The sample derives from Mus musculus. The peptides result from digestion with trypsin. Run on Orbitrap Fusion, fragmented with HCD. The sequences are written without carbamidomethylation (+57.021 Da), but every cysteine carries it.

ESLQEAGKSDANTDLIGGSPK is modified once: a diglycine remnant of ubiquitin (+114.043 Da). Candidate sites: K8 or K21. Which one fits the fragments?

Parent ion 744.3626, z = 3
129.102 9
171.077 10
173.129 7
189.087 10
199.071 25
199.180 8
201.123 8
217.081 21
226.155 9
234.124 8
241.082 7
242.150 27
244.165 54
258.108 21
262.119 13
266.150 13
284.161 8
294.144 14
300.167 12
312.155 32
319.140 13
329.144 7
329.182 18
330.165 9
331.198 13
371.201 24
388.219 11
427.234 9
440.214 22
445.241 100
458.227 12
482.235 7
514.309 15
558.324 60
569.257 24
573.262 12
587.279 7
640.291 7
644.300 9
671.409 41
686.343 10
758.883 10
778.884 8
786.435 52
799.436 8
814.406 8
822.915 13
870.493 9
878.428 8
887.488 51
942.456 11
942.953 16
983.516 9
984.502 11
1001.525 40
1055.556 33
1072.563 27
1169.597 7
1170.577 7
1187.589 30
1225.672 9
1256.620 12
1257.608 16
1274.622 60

Modification site K8, peptide ESLQEAGK(gg)SDANTDLIGGSPK. y2 at 244.165, y6 at 558.324 and y13 at 1274.622 can be explained by K8 but not by K21.

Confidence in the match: confident
Peak annotations: 445.241 (y5) | 1274.622 (y13) | 558.324 (y6) | 244.165 (y2) | 786.435 (y8) | 887.488 (y9) | 671.409 (y7) | 1001.525 (y10) | 312.155 (b3-H2O) | 1187.589 (y12) | 1072.563 (y11) | 242.150 (int LQ) | 199.071 (b2-H2O) | 569.257 (b5-H2O) | 371.201 (int AGK(gg)) | 440.214 (b4-H2O) | 217.081 (b2) | 258.108 (int QE) | 329.182 (int SLQ) | 942.953 (y18-NH3 2+) | 331.198 (y3) | 822.915 (y16 2+) | 1256.620 (y13-H2O) | 458.227 (b4) | 300.167 (int GK(gg)) | 942.456 (y18-H2O 2+) | 388.219 (y4) | 984.502 (y10-NH3) | 189.087 (a2) | 758.883 (y14 2+) | 330.165 (b3) | 427.234 (y5-H2O) | 129.102 (y1-H2O) | 226.155 (y2-H2O) | 983.516 (y10-H2O) | 878.428 (y17-H2O 2+) | 778.884 (y15-NH3 2+) | 814.406 (y16-NH3 2+) | 201.123 (int SL) | 173.129 (int SL-CO) | 329.144 (int QEA) | 640.291 (b6-H2O)